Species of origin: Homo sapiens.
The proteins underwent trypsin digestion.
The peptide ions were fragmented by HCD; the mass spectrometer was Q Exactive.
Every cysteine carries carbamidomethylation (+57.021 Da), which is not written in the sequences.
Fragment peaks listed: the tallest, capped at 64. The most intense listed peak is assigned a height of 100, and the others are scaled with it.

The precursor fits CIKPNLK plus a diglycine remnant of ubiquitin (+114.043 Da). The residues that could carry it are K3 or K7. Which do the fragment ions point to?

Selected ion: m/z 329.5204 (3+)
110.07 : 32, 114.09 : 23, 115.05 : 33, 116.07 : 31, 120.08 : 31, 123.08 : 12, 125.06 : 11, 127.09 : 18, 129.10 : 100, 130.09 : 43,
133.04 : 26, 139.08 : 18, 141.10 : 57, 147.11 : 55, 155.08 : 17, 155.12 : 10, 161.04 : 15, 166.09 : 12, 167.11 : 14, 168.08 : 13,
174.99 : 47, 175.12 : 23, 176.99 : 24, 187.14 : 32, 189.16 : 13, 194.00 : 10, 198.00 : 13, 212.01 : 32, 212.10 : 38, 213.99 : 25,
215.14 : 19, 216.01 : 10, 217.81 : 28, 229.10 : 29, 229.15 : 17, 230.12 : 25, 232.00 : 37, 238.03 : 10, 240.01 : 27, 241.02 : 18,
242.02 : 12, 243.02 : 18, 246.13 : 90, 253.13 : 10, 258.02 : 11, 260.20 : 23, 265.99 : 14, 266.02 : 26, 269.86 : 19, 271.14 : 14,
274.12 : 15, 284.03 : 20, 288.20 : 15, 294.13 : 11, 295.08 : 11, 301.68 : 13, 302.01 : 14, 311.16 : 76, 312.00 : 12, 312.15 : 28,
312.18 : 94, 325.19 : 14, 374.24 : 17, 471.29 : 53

The modification is assigned to K3: CIK[GG]PNLK. Agreement with y(1) at 147.11, y(2) at 260.20 and y(4) at 471.29 is found for K3 but not for K7.

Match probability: 99%
Ions assigned:
ion	m/z
y(1)-H2O	129.10
a(2)	246.13
y(1)	147.11
y(4)	471.29
y(1)-NH3	130.09
a(1)	133.04
y(2)	260.20
y(3)	374.24
b(2)	274.12